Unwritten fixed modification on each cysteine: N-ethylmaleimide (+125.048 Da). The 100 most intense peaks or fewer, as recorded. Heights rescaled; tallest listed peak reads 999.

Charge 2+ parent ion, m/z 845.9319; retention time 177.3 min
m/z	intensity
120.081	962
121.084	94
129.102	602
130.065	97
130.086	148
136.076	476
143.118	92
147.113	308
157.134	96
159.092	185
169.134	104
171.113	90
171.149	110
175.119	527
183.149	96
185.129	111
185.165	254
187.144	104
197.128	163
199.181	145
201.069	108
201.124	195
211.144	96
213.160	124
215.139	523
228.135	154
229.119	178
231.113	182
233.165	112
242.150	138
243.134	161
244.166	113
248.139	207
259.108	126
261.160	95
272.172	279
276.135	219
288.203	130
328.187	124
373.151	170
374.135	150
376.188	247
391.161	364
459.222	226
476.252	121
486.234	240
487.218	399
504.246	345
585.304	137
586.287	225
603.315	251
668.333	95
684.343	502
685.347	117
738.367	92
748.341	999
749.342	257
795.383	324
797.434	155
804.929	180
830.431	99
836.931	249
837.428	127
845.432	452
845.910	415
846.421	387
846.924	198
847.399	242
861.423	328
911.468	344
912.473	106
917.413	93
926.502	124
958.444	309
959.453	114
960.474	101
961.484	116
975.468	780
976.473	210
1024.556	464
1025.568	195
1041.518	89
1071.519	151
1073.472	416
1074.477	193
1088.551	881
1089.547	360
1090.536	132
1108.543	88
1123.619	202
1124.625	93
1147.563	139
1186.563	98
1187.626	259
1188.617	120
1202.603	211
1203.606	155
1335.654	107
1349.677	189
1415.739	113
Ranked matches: {"QFDLVINLPM(ox)SGGGAR": "55%", "QFDLVINLPSM(ox)GGGAR": "45%"}
Measured neutral mass: 1689.849 Da
Fragment assignments under the best match:
immonium F 120.081
immonium F isotope 121.084
y1+ 175.119
LP-CO internal 183.149
LV-CO internal 185.165
DL-CO internal 201.124
LP internal 211.144
LV internal 213.160
IN internal 228.135
DL internal 229.119
a2+ 248.139
b2-NH3+ 259.108
b2+ 276.135
DLV internal 328.187
b3-H2O+ 373.151
b3-NH3+ 374.135
FDL internal 376.188
b3+ 391.161
a4+ 476.252
b4-H2O+ 486.234
b4-NH3+ 487.218
b4+ 504.246
b5-H2O+ 585.304
b5-NH3+ 586.287
b5+ 603.315
y8-CH4SO+ 684.343
y8-CH4SO+ isotope 685.347
y8+ 748.341
y8+ isotope 749.342
precursor-H2O++ 836.931
precursor-H2O++ isotope 837.428
y9+ 861.423
y10-CH4SO+ 911.468
y10-CH4SO+ isotope 912.473
b8-NH3+ 926.502
y10-NH3+ 958.444
y10-NH3+ isotope 959.453
y10+ 975.468
y10+ isotope 976.473
y11-CH4SO+ 1024.556
y11-CH4SO+ isotope 1025.568
y11-NH3+ 1071.519
y11+ 1088.551
y11+ isotope 1089.547
y12-CH4SO+ 1123.619
y12-CH4SO+ isotope 1124.625
y14+ 1415.739

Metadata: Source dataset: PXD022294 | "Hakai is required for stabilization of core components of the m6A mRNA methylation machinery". Source organism: Drosophila melanogaster. Sample details: strain: S2R+; material: cells; genotype: control knockdown (lacZ dsRNA). Digestion: trypsin. Run on Q Exactive Plus, fragmented with HCD.